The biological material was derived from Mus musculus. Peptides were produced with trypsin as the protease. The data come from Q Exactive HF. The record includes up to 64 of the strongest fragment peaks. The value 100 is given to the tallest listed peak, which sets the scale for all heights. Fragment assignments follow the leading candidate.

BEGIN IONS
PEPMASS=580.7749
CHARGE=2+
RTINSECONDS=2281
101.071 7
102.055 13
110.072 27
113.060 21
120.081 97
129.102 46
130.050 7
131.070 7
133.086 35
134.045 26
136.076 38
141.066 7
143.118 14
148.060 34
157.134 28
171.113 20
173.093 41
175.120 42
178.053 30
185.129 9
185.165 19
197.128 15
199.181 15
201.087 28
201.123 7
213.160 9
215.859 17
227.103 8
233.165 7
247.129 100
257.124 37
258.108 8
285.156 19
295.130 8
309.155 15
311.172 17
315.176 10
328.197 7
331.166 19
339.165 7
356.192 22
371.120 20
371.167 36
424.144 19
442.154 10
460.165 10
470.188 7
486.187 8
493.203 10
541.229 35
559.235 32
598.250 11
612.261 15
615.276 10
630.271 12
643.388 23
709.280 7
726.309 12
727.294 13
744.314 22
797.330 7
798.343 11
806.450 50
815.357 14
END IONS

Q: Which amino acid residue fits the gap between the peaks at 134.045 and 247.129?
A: A residue mass of 113.084, that of leucine or isoleucine (L/I), matches the observed gap of 113.084.

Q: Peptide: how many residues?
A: 12 amino acid residues.

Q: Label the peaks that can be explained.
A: y1 +D at 134.045, y2 +L at 247.129, b2 +AE at 201.087, b3 +G at 258.108, b5 +SD at 460.165, b6 +V at 559.235, b7 +A at 630.271, b8 +N at 744.314, b9 +A at 815.357, b5-H2O at 442.154, b6-H2O at 541.229, b7-H2O at 612.261, b8-H2O at 726.309, b8-NH3 at 727.294, a2 at 173.093, int. ANA at 257.124, int. VAN at 285.156, int. VANA at 356.192, E immonium at 102.055

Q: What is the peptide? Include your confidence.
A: AEGSDVANAVLD
How sure: very strong

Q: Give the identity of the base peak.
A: The m/z 247.129 peak is y2, meaning the last 2 residues (LD), charge 1+.

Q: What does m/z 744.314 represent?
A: m/z 744.314 corresponds to b8, i.e. the first 8 residues (AEGSDVAN), charge 1+.